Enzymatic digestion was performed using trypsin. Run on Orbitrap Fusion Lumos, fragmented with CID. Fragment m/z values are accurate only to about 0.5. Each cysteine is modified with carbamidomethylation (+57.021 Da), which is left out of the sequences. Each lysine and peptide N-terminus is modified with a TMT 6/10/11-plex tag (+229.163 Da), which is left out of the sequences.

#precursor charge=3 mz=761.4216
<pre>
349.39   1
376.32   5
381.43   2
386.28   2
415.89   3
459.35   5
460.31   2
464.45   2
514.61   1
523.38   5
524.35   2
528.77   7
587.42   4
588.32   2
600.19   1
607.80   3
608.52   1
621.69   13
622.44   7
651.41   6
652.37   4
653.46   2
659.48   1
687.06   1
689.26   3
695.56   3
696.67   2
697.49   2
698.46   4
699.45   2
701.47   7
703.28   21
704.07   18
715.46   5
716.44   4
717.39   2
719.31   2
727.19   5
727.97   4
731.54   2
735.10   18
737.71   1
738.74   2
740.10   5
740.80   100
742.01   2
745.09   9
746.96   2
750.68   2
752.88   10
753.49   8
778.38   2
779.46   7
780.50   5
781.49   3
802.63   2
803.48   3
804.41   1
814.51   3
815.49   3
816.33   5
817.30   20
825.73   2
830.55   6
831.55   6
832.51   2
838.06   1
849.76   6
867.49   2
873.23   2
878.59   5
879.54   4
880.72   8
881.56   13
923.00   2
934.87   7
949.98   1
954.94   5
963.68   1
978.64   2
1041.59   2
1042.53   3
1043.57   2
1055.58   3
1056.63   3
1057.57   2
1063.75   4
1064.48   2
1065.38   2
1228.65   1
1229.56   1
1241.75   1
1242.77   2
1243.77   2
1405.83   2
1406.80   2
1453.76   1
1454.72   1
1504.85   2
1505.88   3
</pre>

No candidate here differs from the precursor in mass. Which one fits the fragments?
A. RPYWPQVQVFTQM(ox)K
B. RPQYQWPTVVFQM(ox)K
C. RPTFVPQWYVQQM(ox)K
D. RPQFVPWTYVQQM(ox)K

Answer: C (RPTFVPQWYVQQM(ox)K). Per candidate, the matched b and y ions number 9 for A, 6 for B, 21 for C and 14 for D.

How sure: very high
Marked peaks: 376.32 y1, 523.38 y2, 651.41 y3, 779.46 y4, 878.59 y5, 727.19 y9++, 830.55 b5, 415.89 b5++, 1055.58 b7, 621.69 b8++, 703.28 b9++, 752.88 b10++, 880.72 b12++, 524.35 y2 isotope